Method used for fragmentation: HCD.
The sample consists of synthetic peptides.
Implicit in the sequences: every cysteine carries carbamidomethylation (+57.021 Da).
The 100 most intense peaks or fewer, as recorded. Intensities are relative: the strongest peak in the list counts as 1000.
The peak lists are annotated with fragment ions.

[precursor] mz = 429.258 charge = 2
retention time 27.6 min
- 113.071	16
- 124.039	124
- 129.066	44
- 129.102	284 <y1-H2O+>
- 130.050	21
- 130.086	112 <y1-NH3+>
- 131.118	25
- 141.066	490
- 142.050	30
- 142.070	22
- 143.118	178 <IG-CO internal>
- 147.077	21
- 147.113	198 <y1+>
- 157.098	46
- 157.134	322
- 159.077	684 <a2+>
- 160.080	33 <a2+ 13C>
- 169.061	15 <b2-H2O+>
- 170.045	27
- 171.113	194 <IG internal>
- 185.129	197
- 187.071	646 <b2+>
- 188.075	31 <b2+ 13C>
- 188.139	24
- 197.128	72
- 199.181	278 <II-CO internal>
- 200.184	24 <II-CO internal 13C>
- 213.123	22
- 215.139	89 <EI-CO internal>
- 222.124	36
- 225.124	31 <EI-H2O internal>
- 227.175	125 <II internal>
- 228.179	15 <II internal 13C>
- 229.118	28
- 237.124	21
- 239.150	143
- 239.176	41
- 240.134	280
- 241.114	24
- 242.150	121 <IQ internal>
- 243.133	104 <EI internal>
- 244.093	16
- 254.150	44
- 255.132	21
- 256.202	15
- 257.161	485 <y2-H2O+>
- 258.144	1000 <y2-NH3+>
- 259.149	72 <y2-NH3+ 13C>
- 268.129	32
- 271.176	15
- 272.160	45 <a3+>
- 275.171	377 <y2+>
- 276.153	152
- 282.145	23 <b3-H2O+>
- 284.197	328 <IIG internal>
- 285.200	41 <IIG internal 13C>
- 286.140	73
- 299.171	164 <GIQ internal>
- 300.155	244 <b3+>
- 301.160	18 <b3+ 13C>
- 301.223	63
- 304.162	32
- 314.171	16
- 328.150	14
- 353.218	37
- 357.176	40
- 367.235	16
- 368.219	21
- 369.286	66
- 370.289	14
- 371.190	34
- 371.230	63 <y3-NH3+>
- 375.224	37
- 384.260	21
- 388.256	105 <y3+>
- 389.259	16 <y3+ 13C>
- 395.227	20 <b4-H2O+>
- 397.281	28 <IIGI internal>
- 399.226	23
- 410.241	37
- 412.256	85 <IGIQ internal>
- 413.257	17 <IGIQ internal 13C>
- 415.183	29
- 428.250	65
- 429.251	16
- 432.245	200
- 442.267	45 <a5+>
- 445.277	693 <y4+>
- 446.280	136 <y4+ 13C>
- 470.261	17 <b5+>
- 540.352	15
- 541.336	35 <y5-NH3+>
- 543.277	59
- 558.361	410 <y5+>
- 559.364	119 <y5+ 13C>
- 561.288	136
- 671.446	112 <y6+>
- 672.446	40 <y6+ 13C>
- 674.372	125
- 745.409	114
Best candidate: GEIIGIQK
Assignment confidence: 99%
PTMs: none | Elemental formula: C38H68N10O12 | Matched intensity: 68% | Stretches of unproven order: G1-E2
Likely also present: LALEGVEK/2 at m/z 429.75, with 185.13 b2+ | 375.22 y3+ | 432.25 y4+ | 561.29 y5+ | 674.37 y6+ | 745.41 y7+